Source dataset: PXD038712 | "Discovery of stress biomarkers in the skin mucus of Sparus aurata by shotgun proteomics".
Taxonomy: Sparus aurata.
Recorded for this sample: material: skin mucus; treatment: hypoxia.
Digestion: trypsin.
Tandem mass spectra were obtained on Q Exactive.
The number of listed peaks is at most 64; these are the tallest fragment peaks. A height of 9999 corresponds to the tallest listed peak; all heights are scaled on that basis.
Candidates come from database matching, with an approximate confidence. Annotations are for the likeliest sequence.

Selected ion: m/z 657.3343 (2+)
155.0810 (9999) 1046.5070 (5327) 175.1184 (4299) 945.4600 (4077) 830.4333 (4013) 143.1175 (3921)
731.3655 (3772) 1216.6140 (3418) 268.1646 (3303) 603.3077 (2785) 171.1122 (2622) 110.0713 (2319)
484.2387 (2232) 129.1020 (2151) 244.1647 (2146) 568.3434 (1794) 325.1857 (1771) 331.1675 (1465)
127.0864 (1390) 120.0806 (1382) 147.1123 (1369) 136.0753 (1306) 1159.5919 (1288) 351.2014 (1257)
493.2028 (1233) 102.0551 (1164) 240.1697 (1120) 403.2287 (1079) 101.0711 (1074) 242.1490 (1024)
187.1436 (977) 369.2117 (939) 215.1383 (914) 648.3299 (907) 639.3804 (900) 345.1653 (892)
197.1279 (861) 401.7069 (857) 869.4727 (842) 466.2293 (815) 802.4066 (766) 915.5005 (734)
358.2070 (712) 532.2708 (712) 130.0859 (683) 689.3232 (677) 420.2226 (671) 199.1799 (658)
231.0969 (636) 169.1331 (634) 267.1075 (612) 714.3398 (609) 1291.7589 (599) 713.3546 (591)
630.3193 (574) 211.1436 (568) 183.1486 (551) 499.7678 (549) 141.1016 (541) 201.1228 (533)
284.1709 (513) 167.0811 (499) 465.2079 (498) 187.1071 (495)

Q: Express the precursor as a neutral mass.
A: Take the m/z, subtract 1.00728, multiply what remains by 2, and you get 1312.654 Da.

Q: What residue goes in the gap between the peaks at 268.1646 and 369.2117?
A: Measured gap 101.0471 versus residue mass 101.0477: a match to threonine (T).

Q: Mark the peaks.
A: immonium Q at 101.0711, immonium E at 102.0551, a2 at 127.0864, int(GL-CO) at 143.1175, b2 at 155.0810, int(GL) at 171.1122, y1 at 175.1184, int(LT-CO) at 187.1436, int(LT-H2O) at 197.1279, int(LT) at 215.1383, a3 at 240.1697, b3 at 268.1646, b4-H2O at 351.2014, b4 at 369.2117, y3 at 403.2287, b5-H2O at 466.2293, b5 at 484.2387, y4 at 532.2708, y5 at 603.3077, parent-H2O++ at 648.3299, y6-H2O at 713.3546, y6-NH3 at 714.3398, y6 at 731.3655, y7 at 830.4333, y8 at 945.4600, y9 at 1046.5070, y10 at 1159.5919, y11 at 1216.6140

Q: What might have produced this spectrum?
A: PGLTDVQAELDR, high, 99%